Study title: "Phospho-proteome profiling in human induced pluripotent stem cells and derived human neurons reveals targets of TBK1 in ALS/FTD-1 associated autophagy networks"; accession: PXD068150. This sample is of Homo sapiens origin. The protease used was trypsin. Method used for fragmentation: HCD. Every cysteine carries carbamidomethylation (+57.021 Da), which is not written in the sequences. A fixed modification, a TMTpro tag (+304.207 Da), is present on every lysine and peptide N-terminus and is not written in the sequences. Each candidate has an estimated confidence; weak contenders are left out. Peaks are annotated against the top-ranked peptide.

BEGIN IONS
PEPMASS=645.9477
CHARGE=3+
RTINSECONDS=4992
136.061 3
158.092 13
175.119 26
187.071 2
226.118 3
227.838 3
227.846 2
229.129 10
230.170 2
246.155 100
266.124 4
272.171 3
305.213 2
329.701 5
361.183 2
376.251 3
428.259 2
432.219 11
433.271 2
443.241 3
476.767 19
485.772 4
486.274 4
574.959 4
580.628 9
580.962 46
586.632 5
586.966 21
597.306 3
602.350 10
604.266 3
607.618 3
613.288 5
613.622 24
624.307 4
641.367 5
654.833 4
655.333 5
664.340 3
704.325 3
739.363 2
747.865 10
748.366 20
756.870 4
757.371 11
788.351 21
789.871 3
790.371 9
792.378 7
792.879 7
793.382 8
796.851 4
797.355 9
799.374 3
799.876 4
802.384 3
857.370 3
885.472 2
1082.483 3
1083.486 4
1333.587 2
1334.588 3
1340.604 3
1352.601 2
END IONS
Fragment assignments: y_1 +R (175.119), y_2 +A (246.155), y_3 +D (361.183), y_4 +A (432.219), y_6 +GD (604.266), y_8 +PS (788.351), b_1 +A (376.251), b_2 +G (433.271), y_1-NH3 (158.092), y_2-NH3 (229.129), y_9-H3PO4 (857.370), y_11-H3PO4 (1082.483), b_4-H3PO4++ (329.701), b_13-H3PO4++ (796.851), prec-H3PO4+++ (613.288), cleaved tag (305.213)
Ranked matches:
- AGS[Phospho]RPQS[Phospho]PSGDADAR, probability 0.95
Mods: phosphorylation on S3 and phosphorylation on S7; Bonds covered: 8 of 14; Taxon: Homo sapiens; Neutral mass: 1934.821 Da; Order not shown by the fragments: S3-S7, P8-S9, G10-D11